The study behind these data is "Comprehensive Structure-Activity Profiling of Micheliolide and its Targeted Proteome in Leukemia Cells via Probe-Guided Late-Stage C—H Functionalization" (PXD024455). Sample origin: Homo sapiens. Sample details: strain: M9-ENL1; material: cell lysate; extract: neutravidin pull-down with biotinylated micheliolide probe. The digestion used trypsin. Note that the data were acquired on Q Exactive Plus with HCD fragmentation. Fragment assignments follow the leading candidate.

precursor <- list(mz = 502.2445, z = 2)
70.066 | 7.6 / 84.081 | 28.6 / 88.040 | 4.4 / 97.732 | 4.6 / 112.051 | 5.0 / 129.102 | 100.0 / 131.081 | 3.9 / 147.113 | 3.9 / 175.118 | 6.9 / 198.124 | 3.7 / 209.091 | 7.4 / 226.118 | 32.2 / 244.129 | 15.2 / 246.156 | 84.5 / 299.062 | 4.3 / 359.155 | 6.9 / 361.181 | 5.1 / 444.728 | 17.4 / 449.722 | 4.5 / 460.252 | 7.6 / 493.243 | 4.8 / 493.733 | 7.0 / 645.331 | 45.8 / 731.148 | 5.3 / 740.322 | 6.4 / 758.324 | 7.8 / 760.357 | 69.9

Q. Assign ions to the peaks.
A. 175.118 = y1, 246.156 = y2, 361.181 = y3, 460.252 = y4, 645.331 = y6, 760.357 = y7, 444.728 = y8(2+), 244.129 = b2, 359.155 = b3, 758.324 = b7, 226.118 = b2-H2O, 740.322 = b7-H2O, 88.040 = a1, 493.733 = precursor-NH3(2+), 84.081 = K-NH3 immonium

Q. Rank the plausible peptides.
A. DKDGQVDAR, very high

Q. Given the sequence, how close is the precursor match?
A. Expected m/z 502.2438; deviation +1.4 ppm.

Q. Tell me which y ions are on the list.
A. y1, y2, y3, y4, y6, y7 and y8.